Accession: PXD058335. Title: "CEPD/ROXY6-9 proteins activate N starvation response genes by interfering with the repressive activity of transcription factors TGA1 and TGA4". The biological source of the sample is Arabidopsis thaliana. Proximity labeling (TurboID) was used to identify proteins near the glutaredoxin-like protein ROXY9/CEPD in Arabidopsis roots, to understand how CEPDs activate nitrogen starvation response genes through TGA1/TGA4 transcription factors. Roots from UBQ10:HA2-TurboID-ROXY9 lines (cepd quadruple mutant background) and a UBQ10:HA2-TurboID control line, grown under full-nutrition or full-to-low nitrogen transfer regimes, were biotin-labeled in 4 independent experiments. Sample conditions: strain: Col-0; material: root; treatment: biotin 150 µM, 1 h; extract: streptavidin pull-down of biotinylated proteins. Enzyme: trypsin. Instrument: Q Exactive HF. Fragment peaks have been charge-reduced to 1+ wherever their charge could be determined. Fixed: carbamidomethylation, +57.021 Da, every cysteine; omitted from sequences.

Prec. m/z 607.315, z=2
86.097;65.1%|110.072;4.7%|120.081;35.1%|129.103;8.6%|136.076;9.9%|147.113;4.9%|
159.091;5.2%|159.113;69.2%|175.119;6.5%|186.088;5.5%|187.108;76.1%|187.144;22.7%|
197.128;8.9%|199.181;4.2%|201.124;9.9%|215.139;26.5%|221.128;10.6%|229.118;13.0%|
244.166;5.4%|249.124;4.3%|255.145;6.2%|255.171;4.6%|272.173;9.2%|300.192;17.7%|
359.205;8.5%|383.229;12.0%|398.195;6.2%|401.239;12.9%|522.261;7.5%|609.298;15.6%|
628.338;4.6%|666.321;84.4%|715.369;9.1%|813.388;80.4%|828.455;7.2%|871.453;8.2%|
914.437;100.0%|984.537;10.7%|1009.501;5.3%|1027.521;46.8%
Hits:
1) SVITFGSYSPR (0.99)
Modified residues: none; Theoretical neutral mass: 1212.6139 Da; Matched intensity: 87%; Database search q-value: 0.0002; Order taken from the database: S1-V2, S7-Y8
Ion assignments: [(175.119, "y1"), (272.173, "y2"), (359.205, "y3"), (609.298, "y5"), (666.321, "y6"), (813.388, "y7"), (914.437, "y8"), (1027.521, "y9"), (187.108, "b2"), (300.192, "b3"), (401.239, "b4"), (255.145, "y2-NH3"), (398.195, "y7-H2O++"), (1009.501, "y9-H2O"), (383.229, "b4-H2O"), (159.113, "a2"), (187.144, "int. IT-CO"), (197.128, "int. IT-H2O"), (215.139, "int. IT"), (221.128, "int. TF-CO"), (249.124, "int. TF"), (86.097, "imm L/I"), (120.081, "imm F"), (136.076, "imm Y")]